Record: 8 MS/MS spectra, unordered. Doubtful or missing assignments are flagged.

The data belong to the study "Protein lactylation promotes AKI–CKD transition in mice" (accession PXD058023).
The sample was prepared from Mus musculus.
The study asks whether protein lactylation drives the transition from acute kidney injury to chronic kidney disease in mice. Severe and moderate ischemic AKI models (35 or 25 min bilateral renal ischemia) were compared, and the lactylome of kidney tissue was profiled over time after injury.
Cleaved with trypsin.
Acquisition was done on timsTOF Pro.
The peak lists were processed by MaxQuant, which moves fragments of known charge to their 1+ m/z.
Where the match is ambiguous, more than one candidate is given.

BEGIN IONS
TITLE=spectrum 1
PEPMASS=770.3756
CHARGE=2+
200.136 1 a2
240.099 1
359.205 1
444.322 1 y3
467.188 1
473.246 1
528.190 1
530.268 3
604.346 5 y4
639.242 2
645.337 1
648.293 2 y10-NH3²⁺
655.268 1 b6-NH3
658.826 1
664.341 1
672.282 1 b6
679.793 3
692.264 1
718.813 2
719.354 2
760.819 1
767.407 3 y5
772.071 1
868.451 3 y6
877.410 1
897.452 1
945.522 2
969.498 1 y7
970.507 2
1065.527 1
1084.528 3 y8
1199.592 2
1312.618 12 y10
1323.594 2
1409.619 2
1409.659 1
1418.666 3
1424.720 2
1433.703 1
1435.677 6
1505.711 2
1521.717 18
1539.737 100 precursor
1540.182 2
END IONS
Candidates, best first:
  NINNDTTYC(+57.02)IKK(+56.03), tentative
  NINNDTTYC(+57.02)IK(+56.03)K, tentative

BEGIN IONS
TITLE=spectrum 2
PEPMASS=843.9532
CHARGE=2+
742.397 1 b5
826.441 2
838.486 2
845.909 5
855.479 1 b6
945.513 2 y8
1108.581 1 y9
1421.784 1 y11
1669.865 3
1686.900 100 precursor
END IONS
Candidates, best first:
  HQVK(+86.04)YLGLMENLR, tentative

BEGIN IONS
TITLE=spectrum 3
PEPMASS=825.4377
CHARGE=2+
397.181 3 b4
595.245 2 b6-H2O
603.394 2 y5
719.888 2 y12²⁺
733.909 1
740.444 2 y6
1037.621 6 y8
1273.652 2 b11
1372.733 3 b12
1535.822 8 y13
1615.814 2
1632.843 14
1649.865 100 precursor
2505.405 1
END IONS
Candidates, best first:
  NPNASEPK(+72.02)HLLVMK, leaning

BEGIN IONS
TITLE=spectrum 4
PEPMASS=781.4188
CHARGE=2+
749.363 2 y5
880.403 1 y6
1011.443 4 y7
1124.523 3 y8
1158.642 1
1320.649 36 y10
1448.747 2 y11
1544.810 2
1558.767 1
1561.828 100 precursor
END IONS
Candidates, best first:
  IKPVLMMNK(+86.04)MDR, fairly confident

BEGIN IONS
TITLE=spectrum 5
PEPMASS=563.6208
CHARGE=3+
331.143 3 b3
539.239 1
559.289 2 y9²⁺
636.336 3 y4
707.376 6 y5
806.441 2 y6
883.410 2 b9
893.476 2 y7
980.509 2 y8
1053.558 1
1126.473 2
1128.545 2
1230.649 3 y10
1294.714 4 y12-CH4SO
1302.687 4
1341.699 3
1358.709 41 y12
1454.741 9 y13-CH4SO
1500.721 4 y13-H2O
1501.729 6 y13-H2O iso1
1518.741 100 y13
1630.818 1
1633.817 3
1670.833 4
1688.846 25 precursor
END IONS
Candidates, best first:
  GLC(+57.02)GAIHSSVAK(+86.04)QM(+15.99)K, fairly confident

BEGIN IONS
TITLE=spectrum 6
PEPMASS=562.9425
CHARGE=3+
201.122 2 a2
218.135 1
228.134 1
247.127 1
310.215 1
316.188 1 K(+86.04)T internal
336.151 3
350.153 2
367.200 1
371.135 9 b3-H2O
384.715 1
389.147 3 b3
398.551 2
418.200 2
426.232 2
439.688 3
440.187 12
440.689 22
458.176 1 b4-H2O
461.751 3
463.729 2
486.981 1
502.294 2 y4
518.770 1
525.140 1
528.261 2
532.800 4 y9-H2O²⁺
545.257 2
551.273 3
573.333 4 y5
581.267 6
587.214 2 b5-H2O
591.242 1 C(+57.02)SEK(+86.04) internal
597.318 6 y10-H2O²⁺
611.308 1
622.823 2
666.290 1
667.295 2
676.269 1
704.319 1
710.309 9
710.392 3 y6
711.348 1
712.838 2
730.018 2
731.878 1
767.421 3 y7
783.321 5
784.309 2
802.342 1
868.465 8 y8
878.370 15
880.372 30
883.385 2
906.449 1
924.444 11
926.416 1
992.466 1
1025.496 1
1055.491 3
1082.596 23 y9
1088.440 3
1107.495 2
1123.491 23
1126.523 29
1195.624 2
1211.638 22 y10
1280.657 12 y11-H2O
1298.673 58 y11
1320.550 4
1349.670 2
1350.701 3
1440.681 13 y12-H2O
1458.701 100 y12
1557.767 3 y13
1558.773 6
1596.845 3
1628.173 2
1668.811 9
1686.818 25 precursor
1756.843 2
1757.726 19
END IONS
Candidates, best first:
  EVC(+57.02)SEK(+86.04)TGHAEVVR, fairly confident

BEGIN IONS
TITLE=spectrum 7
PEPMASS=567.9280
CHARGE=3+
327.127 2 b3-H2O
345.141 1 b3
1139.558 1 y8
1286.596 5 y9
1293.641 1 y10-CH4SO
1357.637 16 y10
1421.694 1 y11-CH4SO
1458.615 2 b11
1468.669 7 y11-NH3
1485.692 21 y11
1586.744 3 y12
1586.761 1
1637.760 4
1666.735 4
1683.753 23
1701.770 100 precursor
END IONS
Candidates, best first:
  DTQAM(+15.99)K(+86.04)EMHFHPK, tentative
  DTQAMK(+86.04)EM(+15.99)HFHPK, doubtful

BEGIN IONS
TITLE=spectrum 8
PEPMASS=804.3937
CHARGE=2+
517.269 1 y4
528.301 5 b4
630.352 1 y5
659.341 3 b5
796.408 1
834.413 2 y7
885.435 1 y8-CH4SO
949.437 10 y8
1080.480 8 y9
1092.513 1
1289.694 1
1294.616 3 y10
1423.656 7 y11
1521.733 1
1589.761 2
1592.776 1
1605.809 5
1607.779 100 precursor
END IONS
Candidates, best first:
  AIEK(+86.04)MN(+0.98)GM(+15.99)LLNDR, tentative